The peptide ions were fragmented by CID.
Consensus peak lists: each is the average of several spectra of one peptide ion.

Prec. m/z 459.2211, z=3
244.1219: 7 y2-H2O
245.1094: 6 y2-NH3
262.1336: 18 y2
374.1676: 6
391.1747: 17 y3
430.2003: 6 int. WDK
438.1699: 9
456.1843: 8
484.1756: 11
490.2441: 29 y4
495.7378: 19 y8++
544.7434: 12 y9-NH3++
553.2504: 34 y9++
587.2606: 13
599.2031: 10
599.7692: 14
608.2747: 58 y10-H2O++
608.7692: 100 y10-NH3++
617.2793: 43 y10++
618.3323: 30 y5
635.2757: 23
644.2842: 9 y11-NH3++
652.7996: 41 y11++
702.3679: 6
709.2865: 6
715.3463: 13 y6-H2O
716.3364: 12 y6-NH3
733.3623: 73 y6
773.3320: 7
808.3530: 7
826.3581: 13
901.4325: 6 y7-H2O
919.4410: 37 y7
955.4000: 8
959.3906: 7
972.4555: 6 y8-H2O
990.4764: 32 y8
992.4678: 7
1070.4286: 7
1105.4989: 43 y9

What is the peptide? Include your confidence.
AAQDAWDKVEDK (confidence 0.99)

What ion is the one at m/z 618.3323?
What appears at m/z 618.3323 is y5, namely the last 5 residues (KVEDK), charge 1+.

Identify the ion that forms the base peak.
That peak, m/z 608.7692, is y10-NH3++: the last 10 residues (QDAWDKVEDK), charge 2+ after loss of ammonia.

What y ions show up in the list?
y2, y3, y4, y5, y6, y7, y8, y9, y10 and y11.